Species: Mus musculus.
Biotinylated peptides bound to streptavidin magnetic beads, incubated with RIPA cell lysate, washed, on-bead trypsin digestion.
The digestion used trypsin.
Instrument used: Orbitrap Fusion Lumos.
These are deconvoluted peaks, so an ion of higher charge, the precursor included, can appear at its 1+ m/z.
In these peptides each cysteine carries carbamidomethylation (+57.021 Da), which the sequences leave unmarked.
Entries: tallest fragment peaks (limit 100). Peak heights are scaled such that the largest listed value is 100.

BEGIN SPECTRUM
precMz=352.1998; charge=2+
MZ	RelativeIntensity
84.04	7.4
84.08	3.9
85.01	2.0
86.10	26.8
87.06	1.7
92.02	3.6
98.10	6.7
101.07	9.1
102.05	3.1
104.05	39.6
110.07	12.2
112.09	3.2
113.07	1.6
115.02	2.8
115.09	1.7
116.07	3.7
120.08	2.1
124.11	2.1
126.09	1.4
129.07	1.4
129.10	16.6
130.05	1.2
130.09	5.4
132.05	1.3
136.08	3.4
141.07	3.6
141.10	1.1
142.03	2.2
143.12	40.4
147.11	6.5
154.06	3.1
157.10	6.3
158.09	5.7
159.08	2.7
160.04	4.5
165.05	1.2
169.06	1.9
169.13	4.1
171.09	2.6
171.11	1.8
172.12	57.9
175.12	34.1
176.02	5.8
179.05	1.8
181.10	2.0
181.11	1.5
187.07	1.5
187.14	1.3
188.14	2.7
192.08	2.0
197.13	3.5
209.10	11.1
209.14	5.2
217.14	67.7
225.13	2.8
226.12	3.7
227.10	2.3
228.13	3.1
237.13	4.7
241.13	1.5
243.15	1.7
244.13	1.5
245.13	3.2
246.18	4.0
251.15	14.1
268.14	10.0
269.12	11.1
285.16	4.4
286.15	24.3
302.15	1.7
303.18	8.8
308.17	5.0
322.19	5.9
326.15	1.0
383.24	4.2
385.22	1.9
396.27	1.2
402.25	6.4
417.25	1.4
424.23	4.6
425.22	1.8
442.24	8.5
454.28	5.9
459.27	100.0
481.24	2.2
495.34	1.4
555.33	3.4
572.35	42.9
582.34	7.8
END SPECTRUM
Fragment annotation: {"86.10": "imm(L/I)", "101.07": "internal GA-CO", "104.05": "imm(M)", "112.09": "imm(R-NH3)", "129.07": "internal GA", "129.10": "internal VG-CO", "157.10": "internal VG", "158.09": "y1-NH3", "175.12": "y1", "217.14": "a2", "245.13": "b2", "285.16": "internal VGGA", "286.15": "y3-NH3", "303.18": "y3", "442.24": "y5-NH3", "459.27": "y5", "555.33": "y6-NH3", "572.35": "y6"}
Top candidate: MLVGGAR (40%); else MLGVGAR (20%)
Precursor neutral mass: 702.385 Da